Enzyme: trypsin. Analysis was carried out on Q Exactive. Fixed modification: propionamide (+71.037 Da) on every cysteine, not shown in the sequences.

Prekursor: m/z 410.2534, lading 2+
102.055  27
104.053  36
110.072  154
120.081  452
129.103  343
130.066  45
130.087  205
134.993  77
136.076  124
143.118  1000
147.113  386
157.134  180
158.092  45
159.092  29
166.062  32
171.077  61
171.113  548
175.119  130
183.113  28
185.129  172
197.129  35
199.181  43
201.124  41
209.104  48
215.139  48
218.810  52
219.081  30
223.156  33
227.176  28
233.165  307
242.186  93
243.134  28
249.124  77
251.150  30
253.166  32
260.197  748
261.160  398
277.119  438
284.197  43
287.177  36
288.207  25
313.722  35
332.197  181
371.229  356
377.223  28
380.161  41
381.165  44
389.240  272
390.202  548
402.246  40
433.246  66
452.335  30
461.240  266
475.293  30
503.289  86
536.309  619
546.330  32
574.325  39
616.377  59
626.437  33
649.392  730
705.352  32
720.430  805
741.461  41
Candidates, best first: {"VALFELK": "confident, 99%"}
PTMs: none
Chemical formula: C40H66N8O10
Calculated mass: 818.4902 Da
Explained intensity: 84%
Cleavages seen: 6 of 6
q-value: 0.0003
Residues whose order the peaks leave open: none
Explained peaks:
147.113	y1
260.197	y2
389.240	y3
536.309	y4
649.392	y5
720.430	y6
171.113	b2
284.197	b3
129.103	y1-H2O
130.087	y1-NH3
242.186	y2-H2O
371.229	y3-H2O
143.118	a2
157.134	internal-AL-CO
185.129	internal-AL
215.139	internal-EL-CO
233.165	internal-LF-CO
243.134	internal-EL
249.124	internal-FE-CO
261.160	internal-LF
277.119	internal-FE
332.197	internal-ALF
390.202	internal-LFE
461.240	internal-ALFE
503.289	internal-LFEL
102.055	Imm-E
120.081	Imm-F